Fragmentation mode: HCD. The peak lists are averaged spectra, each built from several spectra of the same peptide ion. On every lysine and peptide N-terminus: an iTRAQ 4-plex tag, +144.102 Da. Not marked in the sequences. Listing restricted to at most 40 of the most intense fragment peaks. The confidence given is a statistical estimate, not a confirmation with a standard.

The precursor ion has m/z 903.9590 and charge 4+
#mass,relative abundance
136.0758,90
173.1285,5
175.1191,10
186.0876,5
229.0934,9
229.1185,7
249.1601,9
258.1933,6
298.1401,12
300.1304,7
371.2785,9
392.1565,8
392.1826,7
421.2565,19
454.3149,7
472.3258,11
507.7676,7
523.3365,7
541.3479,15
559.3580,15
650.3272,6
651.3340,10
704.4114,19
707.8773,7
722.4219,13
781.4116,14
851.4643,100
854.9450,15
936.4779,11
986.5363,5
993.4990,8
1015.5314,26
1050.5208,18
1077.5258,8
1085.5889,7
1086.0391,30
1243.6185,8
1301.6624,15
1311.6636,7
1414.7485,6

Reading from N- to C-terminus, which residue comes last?
R, that is, arginine.

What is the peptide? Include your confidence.
1. LLTSYEYIDSIANNYFFLSEYKNDVFR	99%

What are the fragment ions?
{"Imm-Y": 136.0758, "y1": 175.1191, "internal AN": 186.0876, "internal NN": 229.0934, "internal ID": 229.1185, "b1": 258.1933, "internal ANN": 300.1304, "b2": 371.2785, "internal NNY": 392.1565, "internal YID": 392.1826, "y3": 421.2565, "b3-H2O": 454.3149, "b3": 472.3258, "b4-H2O": 541.3479, "b4": 559.3580, "y5": 650.3272, "y9^2": 651.3340, "b5-H2O": 704.4114, "y10^2": 707.8773, "b5": 722.4219, "y11^2": 781.4116, "b6": 851.4643, "y12^2": 854.9450, "y13^2": 936.4779, "y14^2": 993.4990, "y15^2": 1050.5208, "y16-NH3^2": 1077.5258, "y7": 1085.5889, "y16^2": 1086.0391, "y19^2": 1243.6185, "y9": 1301.6624, "b10-H2O": 1311.6636, "y10": 1414.7485}

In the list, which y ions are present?
y1, y3, y5, y7, y9, y10, y11, y12, y13, y14, y15, y16 and y19.

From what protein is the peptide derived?
High molecular weight rhoptry protein 2 (RhopH2, C0H571), residues 644 to 670.

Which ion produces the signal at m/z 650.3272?
At m/z 650.3272: y5, corresponding to the last 5 residues (NDVFR), charge 1+.